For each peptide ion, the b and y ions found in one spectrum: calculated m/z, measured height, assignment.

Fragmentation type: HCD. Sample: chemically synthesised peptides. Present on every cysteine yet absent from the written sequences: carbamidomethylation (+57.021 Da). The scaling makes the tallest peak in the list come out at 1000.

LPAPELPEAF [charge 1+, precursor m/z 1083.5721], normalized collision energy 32
(166.086 40) = y1
(211.144 200) = b2
(237.123 40) = y2
(282.181 200) = b3
(366.166 20) = y3
(379.234 70) = b4
(463.219 1000) = y4
(508.277 900) = b5
(576.303 210) = y5
(621.361 450) = b6
(718.413 10) = b7
(802.398 210) = y7
(847.456 40) = b8
(873.435 30) = y8
(918.493 40) = b9
(970.488 40) = y9

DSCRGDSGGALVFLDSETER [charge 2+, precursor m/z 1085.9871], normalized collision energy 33
(175.119 230) = y1
(304.162 20) = y2
(405.209 130) = y3
(519.198 80) = b4
(534.252 10) = y4
(538.725 10) = b11^2
(576.219 60) = b5
(588.259 30) = b12^2
(621.284 870) = y5
(691.246 400) = b6
(736.311 90) = y6
(778.278 10) = b7
(849.395 70) = y7
(892.321 10) = b9
(904.942 30) = y17^2
(963.358 30) = b10
(984.958 50) = y18^2
(996.463 180) = y8
(1028.474 1000) = y19^2
(1076.443 60) = b11
(1095.532 90) = y9
(1175.511 110) = b12
(1208.616 60) = y10
(1322.579 30) = b13
(1336.674 30) = y12
(1393.696 40) = y13
(1435.663 70) = b14
(1480.728 170) = y14
(1550.690 240) = b15
(1652.776 20) = y16

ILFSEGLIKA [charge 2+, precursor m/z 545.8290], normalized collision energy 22
(218.150 110) = y2
(227.175 660) = b2
(331.234 30) = y3
(374.244 60) = b3
(432.745 100) = y8^2
(461.276 10) = b4
(489.287 40) = y9^2
(501.305 70) = b9^2
(590.318 10) = b5
(630.382 40) = y6
(647.340 30) = b6
(717.414 180) = y7
(760.424 50) = b7
(864.483 1000) = y8
(873.508 100) = b8
(977.567 110) = y9

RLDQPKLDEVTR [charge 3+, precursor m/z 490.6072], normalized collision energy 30
(175.119 81) = y1
(257.143 16) = b4^2
(270.192 16) = b2
(276.167 48) = y2
(305.669 32) = b5^2
(366.698 32) = y6^2
(369.716 81) = b6^2
(375.235 129) = y3
(385.219 484) = b3
(426.259 323) = b7^2
(430.745 32) = y7^2
(479.272 161) = y8^2
(483.772 177) = b8^2
(504.278 323) = y4
(513.278 1000) = b4
(543.301 65) = y9^2
(548.293 32) = b9^2
(597.828 16) = b10^2
(610.331 48) = b5
(619.305 726) = y5
(648.351 16) = b11^2
(657.357 48) = y11^2
(732.389 758) = y6
(738.426 145) = b6
(860.484 97) = y7
(957.536 32) = y8

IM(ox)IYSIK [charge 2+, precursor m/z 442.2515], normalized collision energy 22
(147.113 110) = y1
(260.197 30) = y2
(261.127 390) = b2
(347.229 80) = y3
(374.211 80) = b3
(385.709 90) = y6^2
(510.292 180) = y4
(537.274 20) = b4
(623.376 1000) = y5
(737.390 10) = b6
(770.412 570) = y6

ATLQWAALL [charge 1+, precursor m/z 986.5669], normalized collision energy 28
(173.092 50) = b2
(245.186 40) = y2
(286.176 50) = b3
(316.223 40) = y3
(414.235 510) = b4
(573.340 150) = y5
(600.314 610) = b5
(671.351 770) = b6
(701.398 60) = y6
(742.388 1000) = b7
(814.482 10) = y7
(855.472 520) = b8

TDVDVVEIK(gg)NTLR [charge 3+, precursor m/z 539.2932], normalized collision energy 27
(175.119 230) = y1
(217.082 1000) = b2
(288.203 150) = y2
(316.150 160) = b3
(373.219 170) = y5^2
(389.251 200) = y3
(429.761 240) = y6^2
(431.177 200) = b4
(494.283 220) = y7^2
(503.294 800) = y4
(530.246 210) = b5
(543.817 510) = y8^2
(593.351 330) = y9^2
(629.314 130) = b6
(650.865 650) = y10^2
(700.399 830) = y11^2
(745.432 760) = y5
(757.912 240) = y12^2
(858.516 490) = y6
(987.558 870) = y7
(1086.627 290) = y8

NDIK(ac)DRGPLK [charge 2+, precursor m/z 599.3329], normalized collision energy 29
(147.113 460) = y1
(230.077 760) = b2
(260.197 20) = y2
(343.161 240) = b3
(357.250 60) = y3
(414.271 130) = y4
(421.212 20) = b7^2
(428.256 130) = y7^2
(469.738 100) = b8^2
(484.798 920) = y8^2
(513.267 80) = b4
(526.280 30) = b9^2
(542.311 360) = y9^2
(570.372 480) = y5
(628.294 90) = b5
(685.399 460) = y6
(784.395 90) = b6
(841.416 210) = b7
(855.505 1000) = y7
(938.469 20) = b8
(968.589 260) = y8
(1051.553 460) = b9
(1083.616 60) = y9

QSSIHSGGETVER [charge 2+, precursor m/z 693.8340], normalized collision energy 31
(175.119 148) = y1
(216.098 111) = b2
(303.130 111) = b3
(486.231 556) = y9^2
(504.278 111) = y4
(542.773 74) = y10^2
(553.273 74) = b5
(586.289 185) = y11^2
(629.805 148) = y12^2
(640.305 37) = b6
(690.342 74) = y6
(747.363 481) = y7
(834.395 1000) = y8
(971.454 741) = y9
(1084.538 74) = y10
(1171.570 111) = y11